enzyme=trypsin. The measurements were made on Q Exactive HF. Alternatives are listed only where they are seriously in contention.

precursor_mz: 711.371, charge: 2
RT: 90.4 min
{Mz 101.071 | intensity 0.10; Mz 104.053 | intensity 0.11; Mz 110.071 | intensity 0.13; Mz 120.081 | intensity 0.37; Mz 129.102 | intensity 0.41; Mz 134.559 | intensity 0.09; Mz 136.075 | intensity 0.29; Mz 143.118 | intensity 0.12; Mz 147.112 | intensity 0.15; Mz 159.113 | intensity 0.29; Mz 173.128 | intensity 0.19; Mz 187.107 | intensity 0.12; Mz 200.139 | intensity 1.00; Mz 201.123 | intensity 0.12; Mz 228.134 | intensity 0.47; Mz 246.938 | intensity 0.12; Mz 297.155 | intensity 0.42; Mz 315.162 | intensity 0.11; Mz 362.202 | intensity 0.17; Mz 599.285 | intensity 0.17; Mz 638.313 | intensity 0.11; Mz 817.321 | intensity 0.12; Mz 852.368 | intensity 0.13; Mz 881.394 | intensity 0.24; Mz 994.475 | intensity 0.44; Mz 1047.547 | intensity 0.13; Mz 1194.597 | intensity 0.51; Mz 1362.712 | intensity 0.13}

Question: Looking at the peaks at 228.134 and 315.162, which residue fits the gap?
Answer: The spacing comes out at 87.028. That corresponds to serine (S), residue mass 87.032.

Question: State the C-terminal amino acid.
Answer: The residue is lysine (K).

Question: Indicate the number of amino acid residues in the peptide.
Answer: Residue count: 12.

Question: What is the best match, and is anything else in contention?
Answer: NISILNEEFSQK (confidence 99%)

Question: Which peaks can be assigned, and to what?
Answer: 200.139 -> a2+ | 1194.597 -> y10+ | 228.134 -> b2+ | 994.475 -> y8+ | 297.155 -> b3-H2O+ | 129.102 -> y1-H2O+ | 120.081 -> immonium F | 881.394 -> y7+ | 173.128 -> int. IS-CO | 362.202 -> y3+ | 147.112 -> y1+ | 201.123 -> int. IS | 638.313 -> y5+ | 315.162 -> b3+ | 101.071 -> immonium Q

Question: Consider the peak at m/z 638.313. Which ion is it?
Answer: m/z 638.313 is identified as y5+, representing the last 5 residues (EFSQK), charge 1+.